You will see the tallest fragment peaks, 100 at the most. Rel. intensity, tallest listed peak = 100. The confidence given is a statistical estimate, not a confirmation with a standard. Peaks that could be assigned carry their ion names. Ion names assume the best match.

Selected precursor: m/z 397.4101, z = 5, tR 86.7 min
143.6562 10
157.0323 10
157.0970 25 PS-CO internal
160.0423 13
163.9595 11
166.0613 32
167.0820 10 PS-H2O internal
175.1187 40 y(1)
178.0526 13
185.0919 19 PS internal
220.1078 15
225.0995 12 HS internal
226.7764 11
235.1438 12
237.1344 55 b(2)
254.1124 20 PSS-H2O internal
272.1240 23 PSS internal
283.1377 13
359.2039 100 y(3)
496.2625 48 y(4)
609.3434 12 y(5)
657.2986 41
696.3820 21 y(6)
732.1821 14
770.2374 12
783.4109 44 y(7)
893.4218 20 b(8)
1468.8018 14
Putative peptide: VHSFGHLDPLPSSLHPSR, probability 90%
Modifications: none
Calculated mass: 1982.0122 Da
Precursor mass error: +0.9 ppm
Intensity explained: 67%
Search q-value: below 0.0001
Organism: Leishmania tarentolae
Neutral mass: 1982.014 Da

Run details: The study's record names Leishmania tarentolae and Trypanosoma cruzi cruzi. The digestion used trypsin. The spectra come from Q Exactive, and fragmentation was by HCD.